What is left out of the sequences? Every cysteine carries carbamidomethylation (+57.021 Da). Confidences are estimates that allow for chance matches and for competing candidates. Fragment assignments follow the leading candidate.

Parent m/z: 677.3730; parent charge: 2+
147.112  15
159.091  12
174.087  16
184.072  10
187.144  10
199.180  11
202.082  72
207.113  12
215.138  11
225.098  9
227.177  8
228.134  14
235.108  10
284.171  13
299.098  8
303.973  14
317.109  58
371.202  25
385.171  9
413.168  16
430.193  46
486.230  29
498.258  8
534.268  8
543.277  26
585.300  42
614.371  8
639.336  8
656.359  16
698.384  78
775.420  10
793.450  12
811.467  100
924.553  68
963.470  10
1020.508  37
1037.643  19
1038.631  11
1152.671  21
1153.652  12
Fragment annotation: {"y7": 811.47, "y6": 698.38, "b2": 202.08, "y8": 924.55, "b3": 317.11, "b4": 430.19, "y5": 585.30, "y4": 486.23, "b5": 543.28, "y3": 371.20, "y10": 1152.67, "y9": 1037.64, "b6": 656.36, "b4-NH3": 413.17, "a2": 174.09, "y1": 147.11, "y2": 284.17, "y7-H2O": 793.45, "internal LL-CO": 199.18, "b2-H2O": 184.07, "internal SH": 225.10, "internal LL": 227.18, "b3-H2O": 299.10, "b6-NH3": 639.34}
Call: NSDLLLLVDSHK
Confidence: 99%
Intensity explained: 79%; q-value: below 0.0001; Source protein: Protein GOLM2 (GOLM2, A2VE10); Location: 67-78; Observed mass: 1352.731 Da; Order taken from the database: N1-S2

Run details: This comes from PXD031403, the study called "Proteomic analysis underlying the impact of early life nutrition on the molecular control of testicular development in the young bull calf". Derived from Bos taurus. Conditions of this sample: material: testes parenchyma. Digestion was done with trypsin. Instrument: Q Exactive; fragmentation: HCD.